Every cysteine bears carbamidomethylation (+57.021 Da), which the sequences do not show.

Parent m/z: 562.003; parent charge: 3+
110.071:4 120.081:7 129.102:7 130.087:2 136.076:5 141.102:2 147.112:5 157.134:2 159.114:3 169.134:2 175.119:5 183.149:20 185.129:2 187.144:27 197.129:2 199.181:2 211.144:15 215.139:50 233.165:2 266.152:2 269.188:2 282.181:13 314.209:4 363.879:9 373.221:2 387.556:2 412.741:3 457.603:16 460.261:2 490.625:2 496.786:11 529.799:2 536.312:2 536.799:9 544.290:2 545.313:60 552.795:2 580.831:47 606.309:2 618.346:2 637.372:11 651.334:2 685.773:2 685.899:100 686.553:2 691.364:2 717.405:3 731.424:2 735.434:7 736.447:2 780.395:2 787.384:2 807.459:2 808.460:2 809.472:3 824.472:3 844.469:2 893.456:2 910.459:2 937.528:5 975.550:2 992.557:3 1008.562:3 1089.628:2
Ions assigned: y1 = 175.119 | y3 = 373.221 | y7 = 824.472 | y7 2+ = 412.741 | y9 = 992.557 | y9 2+ = 496.786 | y10 2+ = 545.313 | y11 2+ = 580.831 | y12 2+ = 637.372 | y13 2+ = 685.899 | y13 3+ = 457.603 | y14 2+ = 735.434 | y14 3+ = 490.625 | b2 = 215.139 | b3 = 314.209 | y10-H2O 2+ = 536.312 | y10-NH3 2+ = 536.799 | b2-H2O = 197.129 | a2 = 187.144 | int IA-CO = 157.134 | int PI-CO = 183.149 | int IA = 185.129 | int PI = 211.144 | int APP = 266.152 | int PIA = 282.181
Potential peptides:
1. TLVPIAPPAPPTRPTR (high, 99%)
Bond coverage: 9 of 15 | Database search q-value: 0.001 | Protein match: Thrombospondin-4 (Thbs4, Q9Z1T2) | Protein positions: 275-290 | Organism: Mus musculus | Neutral mass: 1682.987 Da | Cleavage: one end was not made by the enzyme | Order not fixed by the main ion series: T1-L2, P8-A9, P10-R13, P14-T15

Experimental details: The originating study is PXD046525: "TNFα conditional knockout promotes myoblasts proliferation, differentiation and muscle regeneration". The origin of the sample is Mus musculus. Experimental condition: material: primary myoblasts; genotype: floxed control (Tnf flox); time: 2 days differentiation; extract: nuclear protein fraction. Digestion protease: trypsin. Recorded with HCD fragmentation (instrument: Orbitrap Exploris 480).